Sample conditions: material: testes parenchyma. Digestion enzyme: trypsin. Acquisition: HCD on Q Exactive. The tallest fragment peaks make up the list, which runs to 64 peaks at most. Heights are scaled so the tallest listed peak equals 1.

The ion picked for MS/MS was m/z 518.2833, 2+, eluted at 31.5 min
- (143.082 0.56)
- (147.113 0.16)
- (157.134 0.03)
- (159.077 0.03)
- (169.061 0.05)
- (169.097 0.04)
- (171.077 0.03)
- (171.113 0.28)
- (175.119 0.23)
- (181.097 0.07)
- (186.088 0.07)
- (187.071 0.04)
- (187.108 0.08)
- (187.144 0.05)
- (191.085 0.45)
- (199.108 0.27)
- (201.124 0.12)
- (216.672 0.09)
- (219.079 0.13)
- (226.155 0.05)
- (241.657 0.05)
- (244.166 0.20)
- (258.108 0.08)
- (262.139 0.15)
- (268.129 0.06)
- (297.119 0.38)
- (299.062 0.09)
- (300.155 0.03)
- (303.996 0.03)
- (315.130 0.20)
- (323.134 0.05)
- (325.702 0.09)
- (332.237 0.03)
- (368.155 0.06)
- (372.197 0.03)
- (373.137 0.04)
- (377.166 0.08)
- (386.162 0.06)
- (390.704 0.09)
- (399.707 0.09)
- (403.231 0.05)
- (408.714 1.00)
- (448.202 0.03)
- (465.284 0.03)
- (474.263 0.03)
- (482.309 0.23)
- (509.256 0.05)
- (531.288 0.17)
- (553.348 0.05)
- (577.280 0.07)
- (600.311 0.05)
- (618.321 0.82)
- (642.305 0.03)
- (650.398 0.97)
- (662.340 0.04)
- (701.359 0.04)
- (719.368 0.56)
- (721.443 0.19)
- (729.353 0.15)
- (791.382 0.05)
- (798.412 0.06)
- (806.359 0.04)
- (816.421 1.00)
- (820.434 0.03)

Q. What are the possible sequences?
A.
* EGQAPAPPIR - firm, 99%

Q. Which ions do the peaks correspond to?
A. y1 at 175.12 | y4 at 482.31 | y5 at 553.35 | y6 at 650.40 | y6(2+) at 325.70 | y7 at 721.44 | b2 at 187.07 | b3 at 315.13 | y4-NH3 at 465.28 | b2-H2O at 169.06 | b3-H2O at 297.12 | b4-H2O at 368.16 | a2 at 159.08

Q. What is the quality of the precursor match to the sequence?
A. Calc. m/z 518.2827, error +1.1 ppm.

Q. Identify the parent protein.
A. Scinderin (SCIN, Q28046), residues 502 to 511.